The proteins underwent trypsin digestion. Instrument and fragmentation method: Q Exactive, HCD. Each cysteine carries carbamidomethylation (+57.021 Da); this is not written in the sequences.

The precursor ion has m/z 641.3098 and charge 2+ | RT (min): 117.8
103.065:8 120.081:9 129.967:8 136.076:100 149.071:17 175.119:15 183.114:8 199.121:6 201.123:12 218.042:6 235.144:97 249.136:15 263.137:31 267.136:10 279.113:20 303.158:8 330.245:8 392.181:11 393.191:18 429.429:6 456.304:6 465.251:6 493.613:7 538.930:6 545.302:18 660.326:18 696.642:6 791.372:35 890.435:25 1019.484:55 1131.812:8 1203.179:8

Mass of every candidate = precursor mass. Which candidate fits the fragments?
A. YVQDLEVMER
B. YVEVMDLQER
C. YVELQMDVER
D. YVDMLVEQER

Answer B: YVEVMDLQER. Looking at matched b and y ions, we get 3 for A, 8 for B, 5 for C and 4 for D.

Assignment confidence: 99%
Marked peaks: 136.076 immonium Y, 235.144 a2, 1019.484 y8, 791.372 y6, 263.137 b2, 890.435 y7, 660.326 y5, 545.302 y4, 175.119 y1, 392.181 b3